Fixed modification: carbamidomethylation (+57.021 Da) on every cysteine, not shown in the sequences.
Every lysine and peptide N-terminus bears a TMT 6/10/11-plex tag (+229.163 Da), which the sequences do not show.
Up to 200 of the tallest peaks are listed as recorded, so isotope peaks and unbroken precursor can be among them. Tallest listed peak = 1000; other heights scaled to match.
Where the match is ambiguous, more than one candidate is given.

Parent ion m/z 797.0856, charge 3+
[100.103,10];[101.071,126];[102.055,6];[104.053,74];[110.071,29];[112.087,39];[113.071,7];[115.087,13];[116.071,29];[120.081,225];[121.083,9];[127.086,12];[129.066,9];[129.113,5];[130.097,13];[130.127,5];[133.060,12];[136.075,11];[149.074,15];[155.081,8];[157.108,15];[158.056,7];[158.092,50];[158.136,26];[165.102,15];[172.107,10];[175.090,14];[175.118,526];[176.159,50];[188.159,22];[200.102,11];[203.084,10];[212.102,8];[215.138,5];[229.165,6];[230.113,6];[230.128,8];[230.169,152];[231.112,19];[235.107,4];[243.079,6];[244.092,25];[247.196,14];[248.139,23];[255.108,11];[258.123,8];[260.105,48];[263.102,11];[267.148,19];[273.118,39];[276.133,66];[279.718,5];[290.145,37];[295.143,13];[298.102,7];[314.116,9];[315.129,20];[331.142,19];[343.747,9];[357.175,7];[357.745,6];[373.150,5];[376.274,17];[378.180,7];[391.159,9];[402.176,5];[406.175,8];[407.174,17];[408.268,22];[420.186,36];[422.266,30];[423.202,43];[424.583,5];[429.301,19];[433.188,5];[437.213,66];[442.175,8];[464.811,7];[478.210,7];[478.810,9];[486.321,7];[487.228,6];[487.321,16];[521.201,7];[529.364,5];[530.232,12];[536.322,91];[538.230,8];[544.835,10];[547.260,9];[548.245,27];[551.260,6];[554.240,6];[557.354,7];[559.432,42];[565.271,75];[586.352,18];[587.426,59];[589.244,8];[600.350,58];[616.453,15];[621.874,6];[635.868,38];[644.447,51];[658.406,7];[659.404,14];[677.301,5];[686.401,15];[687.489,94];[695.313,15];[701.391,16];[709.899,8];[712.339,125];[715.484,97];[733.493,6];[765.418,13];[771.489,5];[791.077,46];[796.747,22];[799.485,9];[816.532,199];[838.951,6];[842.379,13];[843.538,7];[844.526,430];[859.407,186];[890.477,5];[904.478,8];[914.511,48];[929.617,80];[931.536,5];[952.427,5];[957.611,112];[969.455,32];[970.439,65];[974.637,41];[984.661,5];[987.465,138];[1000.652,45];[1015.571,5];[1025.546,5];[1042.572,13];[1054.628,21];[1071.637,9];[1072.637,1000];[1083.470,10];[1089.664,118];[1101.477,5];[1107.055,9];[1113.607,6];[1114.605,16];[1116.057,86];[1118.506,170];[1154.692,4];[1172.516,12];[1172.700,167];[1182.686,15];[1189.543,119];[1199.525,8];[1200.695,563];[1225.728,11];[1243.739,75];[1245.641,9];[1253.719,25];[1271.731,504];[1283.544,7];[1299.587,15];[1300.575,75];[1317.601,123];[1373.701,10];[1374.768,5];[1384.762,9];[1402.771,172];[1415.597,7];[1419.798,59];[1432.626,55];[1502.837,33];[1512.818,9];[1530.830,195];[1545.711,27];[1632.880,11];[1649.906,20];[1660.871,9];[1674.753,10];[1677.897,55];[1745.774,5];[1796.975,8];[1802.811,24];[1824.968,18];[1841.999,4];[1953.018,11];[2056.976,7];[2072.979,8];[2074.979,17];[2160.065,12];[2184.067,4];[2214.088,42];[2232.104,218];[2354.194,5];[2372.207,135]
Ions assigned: 101.071 = imm Q, 102.055 = imm E, 104.053 = imm M, 112.087 = imm R-NH3, 120.081 = imm F, 121.083 = imm F 13C, 129.066 = internal GA, 129.113 = imm R, 157.108 = y1-H2O, 158.092 = y1-NH3, 172.107 = internal QA-CO, 175.090 = internal AM-CO, 175.118 = y1, 200.102 = internal QA, 203.084 = internal AM, 230.169 = intact tag, 235.107 = internal FD-CO, 244.092 = internal DQ, 248.139 = internal QF-CO, 260.105 = internal MQ, 263.102 = internal FD, 267.148 = internal FF-CO, 273.118 = y2-NH3, 276.133 = internal QF, 290.145 = y2, 295.143 = internal FF, 315.129 = internal DQA, 331.142 = internal QAM, 357.175 = internal LDQ, 391.159 = internal QFD, 407.174 = internal MQF, 420.186 = y3-NH3, 423.202 = internal QFF, 437.213 = y3, 478.210 = internal AMQF, 538.230 = internal FQFD, 547.260 = y4-H2O, 548.245 = y4-NH3, 551.260 = internal QFFQ, 554.240 = internal MQFF, 559.432 = a1, 565.271 = y4, 587.426 = b1, 616.453 = a2, 644.447 = b2, 687.489 = a3, 695.313 = y5-NH3, 712.339 = y5, 715.484 = b3, 791.077 = p-H2O+++, 816.532 = a4, 842.379 = y6-NH3, 844.526 = b4, 859.407 = y6, 904.478 = b12-NH3++, 929.617 = a5, 957.611 = b5, 969.455 = y7-H2O, 970.439 = y7-NH3, 987.465 = y7, 1054.628 = b6-H2O, 1072.637 = b6, 1101.477 = y8-NH3, 1118.506 = y8, 1172.516 = y9-NH3, 1172.700 = a7, 1182.686 = b7-H2O, 1189.543 = y9, 1200.695 = b7, 1243.739 = a8, 1253.719 = b8-H2O, 1271.731 = b8, 1299.587 = y10-H2O, 1300.575 = y10-NH3, 1317.601 = y10, 1374.768 = a9, 1384.762 = b9-H2O, 1402.771 = b9, 1415.597 = y11-NH3, 1432.626 = y11, 1502.837 = a10, 1512.818 = b10-H2O, 1530.830 = b10, 1545.711 = y12, 1649.906 = a11, 1660.871 = b11-NH3, 1674.753 = y13, 1677.897 = b11, 1796.975 = a12, 1802.811 = y15, 1824.968 = b12, 1953.018 = b13
Putative peptide: KGAELDQAMQFFQFDR
Chance of being right: 0.99
Elemental formula: C102[13C]8H167N25[15N]2O30S
Calculated mass: 2388.2302 Da
Share of listed intensity explained: 79%
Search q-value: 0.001
Neutral mass: 2388.235 Da
Order not fixed by the main ion series: none

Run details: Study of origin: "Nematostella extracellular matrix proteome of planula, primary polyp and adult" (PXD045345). The sample was taken from Nematostella vectensis. Conditions of this sample: material: decellularized mesoglea (extracellular matrix). Protein digestion was performed with trypsin. For these measurements the instrument was Q Exactive.